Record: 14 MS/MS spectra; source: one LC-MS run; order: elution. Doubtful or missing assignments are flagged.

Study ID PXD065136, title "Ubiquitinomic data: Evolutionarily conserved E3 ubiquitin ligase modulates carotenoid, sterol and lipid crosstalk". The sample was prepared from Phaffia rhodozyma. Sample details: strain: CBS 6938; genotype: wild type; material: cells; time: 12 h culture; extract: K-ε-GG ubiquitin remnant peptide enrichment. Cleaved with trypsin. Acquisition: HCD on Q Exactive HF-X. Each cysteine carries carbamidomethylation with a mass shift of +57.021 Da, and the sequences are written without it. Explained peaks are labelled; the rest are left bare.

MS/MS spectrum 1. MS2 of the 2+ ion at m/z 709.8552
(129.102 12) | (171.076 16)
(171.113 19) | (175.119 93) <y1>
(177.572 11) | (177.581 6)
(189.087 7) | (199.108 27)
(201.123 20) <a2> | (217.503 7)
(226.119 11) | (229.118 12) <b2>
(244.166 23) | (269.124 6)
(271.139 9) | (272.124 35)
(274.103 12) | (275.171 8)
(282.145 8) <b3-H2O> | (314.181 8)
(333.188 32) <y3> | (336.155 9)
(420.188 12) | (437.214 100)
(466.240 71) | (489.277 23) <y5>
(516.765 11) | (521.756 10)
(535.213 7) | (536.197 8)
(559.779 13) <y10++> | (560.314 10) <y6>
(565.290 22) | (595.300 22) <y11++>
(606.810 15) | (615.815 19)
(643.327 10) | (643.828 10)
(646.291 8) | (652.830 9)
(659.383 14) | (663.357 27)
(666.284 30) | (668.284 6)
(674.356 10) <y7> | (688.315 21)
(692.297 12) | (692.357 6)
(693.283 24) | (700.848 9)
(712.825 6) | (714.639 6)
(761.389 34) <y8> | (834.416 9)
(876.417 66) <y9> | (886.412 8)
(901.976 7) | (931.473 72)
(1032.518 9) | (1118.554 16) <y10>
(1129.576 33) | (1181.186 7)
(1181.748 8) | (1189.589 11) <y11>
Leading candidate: EVAK[+114.0429]DSNAGVGTR picked at isotope +1, probability 99%
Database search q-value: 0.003

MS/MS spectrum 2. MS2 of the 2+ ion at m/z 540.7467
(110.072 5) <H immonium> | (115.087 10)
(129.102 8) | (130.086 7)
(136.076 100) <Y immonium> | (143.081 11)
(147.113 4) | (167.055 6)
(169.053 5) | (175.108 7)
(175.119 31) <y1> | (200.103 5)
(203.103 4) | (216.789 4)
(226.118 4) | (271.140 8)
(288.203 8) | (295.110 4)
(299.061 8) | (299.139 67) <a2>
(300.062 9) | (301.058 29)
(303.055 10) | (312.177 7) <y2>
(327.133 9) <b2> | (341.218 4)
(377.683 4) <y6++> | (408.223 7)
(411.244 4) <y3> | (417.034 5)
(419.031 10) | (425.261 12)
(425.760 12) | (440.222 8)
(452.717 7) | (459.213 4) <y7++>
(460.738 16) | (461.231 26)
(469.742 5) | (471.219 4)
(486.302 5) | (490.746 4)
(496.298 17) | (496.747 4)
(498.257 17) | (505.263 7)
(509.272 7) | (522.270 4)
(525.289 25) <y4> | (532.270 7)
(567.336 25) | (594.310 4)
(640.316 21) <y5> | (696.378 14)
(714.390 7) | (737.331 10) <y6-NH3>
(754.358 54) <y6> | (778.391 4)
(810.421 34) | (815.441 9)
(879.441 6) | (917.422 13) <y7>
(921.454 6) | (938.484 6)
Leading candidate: YYNN[+0.9840]NVHR, probability 95%
Error: +0.4 ppm
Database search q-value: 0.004

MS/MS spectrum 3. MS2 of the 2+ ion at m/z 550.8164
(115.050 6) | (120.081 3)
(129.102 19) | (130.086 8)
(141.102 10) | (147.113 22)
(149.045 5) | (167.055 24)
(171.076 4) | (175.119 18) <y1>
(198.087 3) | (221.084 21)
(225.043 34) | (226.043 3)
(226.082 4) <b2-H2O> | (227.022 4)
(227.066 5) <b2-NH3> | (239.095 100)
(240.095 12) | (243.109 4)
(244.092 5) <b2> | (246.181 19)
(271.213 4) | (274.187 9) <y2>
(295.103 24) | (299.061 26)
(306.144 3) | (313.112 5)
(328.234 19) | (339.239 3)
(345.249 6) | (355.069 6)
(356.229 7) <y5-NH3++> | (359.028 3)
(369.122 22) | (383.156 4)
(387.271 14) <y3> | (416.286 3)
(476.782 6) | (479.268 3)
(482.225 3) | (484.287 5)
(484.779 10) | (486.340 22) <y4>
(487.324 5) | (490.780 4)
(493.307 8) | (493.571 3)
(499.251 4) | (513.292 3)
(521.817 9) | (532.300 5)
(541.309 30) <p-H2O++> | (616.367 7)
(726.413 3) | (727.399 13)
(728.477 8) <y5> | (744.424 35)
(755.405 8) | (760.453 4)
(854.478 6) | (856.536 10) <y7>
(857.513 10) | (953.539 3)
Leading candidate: QDGAK[+114.0429]VIVR picked at isotope +1, probability 99%
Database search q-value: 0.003

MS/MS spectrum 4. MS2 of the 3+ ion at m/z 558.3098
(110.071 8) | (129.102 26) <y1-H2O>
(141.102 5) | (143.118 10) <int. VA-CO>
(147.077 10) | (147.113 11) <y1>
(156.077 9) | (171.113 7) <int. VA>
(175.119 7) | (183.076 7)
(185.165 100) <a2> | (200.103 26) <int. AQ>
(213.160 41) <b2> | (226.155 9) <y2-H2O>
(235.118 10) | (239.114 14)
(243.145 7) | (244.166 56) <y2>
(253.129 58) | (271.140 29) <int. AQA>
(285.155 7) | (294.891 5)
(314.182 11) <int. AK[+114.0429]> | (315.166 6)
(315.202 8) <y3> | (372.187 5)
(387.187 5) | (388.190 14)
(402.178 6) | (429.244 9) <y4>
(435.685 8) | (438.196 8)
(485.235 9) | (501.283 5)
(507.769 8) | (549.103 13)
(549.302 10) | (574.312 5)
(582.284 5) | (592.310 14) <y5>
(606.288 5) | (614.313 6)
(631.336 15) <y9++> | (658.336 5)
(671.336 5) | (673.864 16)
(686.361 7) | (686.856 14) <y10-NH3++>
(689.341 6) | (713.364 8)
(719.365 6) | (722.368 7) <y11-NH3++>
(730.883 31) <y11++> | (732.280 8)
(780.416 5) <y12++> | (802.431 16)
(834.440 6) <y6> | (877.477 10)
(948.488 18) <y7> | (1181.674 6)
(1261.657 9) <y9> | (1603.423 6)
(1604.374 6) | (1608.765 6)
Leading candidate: LVAQAK[+114.0429]NK[+114.0429]YNAPK, probability 55%; alternatively other, probability 45%

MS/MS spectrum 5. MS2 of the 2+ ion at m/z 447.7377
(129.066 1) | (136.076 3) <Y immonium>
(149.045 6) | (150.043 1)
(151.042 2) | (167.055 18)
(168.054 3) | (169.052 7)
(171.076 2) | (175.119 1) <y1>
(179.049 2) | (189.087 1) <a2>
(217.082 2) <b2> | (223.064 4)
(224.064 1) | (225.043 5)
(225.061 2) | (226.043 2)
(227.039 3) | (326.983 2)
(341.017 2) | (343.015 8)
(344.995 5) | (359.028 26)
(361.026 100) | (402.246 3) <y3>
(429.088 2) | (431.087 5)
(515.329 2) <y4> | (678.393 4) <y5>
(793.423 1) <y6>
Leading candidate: TDYIQVR, probability 85%; alternatively other, probability 15%
Error: +0.2 ppm
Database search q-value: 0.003

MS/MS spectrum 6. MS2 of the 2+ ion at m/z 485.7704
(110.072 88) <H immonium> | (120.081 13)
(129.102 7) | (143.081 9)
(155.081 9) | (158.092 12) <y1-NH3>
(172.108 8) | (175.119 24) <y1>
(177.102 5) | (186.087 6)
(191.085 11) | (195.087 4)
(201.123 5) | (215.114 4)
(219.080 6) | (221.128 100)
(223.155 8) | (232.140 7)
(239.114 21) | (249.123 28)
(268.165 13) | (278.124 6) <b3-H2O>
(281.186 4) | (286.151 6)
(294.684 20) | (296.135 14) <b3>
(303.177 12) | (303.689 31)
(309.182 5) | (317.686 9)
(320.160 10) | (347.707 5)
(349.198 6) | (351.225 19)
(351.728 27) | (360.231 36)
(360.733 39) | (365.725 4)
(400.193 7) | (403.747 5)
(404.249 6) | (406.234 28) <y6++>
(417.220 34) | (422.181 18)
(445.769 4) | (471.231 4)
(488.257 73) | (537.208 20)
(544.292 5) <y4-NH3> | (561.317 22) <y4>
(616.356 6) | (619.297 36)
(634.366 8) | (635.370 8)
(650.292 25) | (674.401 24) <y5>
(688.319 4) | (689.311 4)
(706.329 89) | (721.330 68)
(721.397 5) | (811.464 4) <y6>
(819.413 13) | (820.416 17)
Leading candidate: SAHICLLR picked at isotope +1, probability 65%; alternatively other, probability 35%

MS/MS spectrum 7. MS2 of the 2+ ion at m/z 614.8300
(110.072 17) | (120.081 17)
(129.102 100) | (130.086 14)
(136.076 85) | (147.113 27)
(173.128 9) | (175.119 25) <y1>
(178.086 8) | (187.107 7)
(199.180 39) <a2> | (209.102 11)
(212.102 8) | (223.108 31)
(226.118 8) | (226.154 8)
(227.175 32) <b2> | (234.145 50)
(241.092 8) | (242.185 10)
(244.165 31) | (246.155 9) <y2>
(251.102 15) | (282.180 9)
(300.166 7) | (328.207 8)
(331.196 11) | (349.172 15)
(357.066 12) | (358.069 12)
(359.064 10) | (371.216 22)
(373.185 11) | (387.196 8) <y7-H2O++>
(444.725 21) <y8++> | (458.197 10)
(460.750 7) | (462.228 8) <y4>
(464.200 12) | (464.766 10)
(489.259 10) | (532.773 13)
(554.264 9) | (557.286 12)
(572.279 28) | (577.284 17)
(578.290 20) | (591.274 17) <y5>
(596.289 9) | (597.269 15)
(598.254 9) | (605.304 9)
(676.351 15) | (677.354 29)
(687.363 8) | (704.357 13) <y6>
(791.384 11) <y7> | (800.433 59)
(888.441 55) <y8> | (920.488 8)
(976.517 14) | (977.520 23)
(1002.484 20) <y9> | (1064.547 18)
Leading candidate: LLNPSIESEAR, probability 99%
Error: -0.4 ppm
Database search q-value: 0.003

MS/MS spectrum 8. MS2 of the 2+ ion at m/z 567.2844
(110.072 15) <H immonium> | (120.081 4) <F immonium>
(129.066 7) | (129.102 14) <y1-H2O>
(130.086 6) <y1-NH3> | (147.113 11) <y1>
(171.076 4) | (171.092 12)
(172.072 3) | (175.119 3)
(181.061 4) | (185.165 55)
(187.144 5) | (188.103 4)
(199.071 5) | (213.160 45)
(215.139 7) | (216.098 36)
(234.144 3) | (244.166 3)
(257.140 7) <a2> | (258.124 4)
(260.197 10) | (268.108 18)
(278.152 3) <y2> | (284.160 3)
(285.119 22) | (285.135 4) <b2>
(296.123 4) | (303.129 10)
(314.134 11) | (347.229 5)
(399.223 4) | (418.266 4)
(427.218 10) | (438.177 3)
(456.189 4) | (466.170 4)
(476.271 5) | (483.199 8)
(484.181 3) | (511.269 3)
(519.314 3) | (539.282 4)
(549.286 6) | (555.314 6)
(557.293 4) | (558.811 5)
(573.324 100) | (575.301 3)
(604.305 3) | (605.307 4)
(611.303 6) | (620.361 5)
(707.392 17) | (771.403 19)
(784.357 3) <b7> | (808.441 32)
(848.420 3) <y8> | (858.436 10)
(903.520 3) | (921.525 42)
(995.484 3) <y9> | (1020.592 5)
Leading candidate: HFDAELAAMK picked at isotope +1, probability 40%; alternatively other, probability 60%

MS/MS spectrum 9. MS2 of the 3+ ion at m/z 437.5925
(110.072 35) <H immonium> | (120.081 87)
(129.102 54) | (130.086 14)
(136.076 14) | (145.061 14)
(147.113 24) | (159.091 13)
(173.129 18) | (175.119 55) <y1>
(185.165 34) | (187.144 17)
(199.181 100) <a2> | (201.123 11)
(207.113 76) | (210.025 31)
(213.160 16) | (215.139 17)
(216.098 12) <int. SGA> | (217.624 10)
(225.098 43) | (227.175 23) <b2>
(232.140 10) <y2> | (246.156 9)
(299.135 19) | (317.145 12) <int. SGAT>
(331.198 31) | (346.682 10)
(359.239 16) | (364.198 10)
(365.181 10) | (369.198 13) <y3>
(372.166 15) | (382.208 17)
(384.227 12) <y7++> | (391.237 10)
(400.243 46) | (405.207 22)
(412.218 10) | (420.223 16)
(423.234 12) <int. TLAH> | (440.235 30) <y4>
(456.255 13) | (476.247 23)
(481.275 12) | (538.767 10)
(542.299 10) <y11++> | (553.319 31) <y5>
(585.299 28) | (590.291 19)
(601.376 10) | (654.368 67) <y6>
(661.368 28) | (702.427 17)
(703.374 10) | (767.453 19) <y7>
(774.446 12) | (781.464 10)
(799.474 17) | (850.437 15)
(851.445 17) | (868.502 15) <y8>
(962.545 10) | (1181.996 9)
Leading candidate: ILSGATLTLAHGR picked at isotope +1, probability 99%
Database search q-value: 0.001

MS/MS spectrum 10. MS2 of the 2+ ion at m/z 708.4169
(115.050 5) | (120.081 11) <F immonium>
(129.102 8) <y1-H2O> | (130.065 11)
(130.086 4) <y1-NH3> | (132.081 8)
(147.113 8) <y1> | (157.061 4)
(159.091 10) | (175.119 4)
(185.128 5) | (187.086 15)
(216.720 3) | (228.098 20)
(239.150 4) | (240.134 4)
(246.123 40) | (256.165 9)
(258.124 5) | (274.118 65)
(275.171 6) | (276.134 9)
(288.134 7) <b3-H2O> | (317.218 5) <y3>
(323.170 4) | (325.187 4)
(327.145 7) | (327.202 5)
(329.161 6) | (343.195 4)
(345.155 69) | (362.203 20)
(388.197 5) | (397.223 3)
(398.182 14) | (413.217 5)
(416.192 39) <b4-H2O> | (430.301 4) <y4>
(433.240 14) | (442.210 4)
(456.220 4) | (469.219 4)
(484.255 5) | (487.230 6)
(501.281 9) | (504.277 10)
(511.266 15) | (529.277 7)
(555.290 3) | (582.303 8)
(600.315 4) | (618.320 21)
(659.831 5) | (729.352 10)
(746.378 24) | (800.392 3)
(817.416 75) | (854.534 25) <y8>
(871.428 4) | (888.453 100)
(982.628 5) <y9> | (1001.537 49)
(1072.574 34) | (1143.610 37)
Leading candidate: GTFQKPVVEIGIK, probability 50%; alternatively other, probability 50%

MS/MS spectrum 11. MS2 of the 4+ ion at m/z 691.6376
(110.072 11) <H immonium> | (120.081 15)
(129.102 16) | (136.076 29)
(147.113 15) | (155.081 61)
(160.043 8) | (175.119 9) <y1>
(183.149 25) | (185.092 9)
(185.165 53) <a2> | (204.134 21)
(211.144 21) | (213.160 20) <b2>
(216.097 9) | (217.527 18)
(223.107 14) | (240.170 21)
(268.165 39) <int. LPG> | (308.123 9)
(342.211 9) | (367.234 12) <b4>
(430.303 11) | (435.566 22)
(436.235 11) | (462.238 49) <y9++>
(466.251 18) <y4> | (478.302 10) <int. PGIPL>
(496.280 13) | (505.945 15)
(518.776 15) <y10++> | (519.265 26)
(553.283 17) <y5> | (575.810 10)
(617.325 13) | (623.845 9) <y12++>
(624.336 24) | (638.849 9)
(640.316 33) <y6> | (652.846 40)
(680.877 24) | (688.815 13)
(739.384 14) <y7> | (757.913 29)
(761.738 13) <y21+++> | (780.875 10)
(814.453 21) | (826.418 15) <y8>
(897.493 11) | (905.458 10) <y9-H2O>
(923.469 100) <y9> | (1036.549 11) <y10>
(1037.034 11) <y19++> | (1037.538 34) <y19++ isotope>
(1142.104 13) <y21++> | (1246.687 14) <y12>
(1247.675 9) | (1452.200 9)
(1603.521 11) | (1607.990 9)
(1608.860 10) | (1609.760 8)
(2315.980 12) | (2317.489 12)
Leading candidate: VLPGIPLPHQQHQAPILPSVSSPHGR picked at isotope +1, probability 99%
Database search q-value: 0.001

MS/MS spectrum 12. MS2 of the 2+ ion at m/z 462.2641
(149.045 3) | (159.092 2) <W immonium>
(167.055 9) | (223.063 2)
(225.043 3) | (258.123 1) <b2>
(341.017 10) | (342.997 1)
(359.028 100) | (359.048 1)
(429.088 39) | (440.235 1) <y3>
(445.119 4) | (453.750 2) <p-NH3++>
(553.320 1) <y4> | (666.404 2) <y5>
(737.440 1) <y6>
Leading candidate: WALLHQR, probability 85%; alternatively other, probability 15%
Error: -0.1 ppm
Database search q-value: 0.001

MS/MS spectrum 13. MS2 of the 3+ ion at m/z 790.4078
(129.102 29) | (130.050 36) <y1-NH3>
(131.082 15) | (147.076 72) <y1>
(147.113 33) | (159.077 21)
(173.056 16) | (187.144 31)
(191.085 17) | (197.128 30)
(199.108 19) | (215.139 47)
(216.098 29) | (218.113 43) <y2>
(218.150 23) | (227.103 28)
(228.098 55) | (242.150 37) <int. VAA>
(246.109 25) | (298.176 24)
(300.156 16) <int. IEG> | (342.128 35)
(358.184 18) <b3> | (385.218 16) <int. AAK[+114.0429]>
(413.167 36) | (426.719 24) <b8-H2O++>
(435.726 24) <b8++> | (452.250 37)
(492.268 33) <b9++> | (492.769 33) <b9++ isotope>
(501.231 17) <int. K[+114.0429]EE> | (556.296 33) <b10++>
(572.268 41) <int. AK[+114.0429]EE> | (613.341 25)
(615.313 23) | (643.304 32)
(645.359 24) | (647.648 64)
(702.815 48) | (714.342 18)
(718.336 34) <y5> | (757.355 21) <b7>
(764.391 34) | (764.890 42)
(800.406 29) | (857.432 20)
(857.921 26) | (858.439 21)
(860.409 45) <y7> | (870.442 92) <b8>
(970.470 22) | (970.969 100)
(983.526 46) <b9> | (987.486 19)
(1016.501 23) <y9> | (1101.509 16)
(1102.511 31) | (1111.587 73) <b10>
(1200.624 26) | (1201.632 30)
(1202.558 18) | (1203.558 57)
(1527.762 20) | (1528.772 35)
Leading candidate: NSRPNTSLLQIEGVAAK[+114.0429]EEAQ, probability 99%
Error: +1.4 ppm
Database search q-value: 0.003

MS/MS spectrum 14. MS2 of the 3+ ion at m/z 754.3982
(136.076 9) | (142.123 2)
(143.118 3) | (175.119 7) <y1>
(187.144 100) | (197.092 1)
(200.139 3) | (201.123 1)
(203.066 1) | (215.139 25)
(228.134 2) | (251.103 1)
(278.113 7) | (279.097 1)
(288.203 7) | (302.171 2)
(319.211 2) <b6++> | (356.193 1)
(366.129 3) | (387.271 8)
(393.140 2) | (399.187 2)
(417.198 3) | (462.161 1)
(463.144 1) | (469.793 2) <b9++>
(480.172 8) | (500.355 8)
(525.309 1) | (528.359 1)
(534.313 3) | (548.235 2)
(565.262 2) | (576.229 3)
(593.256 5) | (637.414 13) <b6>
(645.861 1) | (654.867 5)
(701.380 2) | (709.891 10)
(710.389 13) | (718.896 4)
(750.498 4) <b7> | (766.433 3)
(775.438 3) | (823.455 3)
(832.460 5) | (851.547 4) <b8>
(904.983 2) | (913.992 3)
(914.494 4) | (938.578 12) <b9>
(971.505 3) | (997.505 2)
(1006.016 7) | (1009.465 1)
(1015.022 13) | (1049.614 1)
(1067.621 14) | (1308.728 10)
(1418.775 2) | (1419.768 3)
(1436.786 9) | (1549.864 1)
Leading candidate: VPKLQAITSASTGEDQMMPVR picked at isotope +2, probability 40%; alternatively other, probability 60%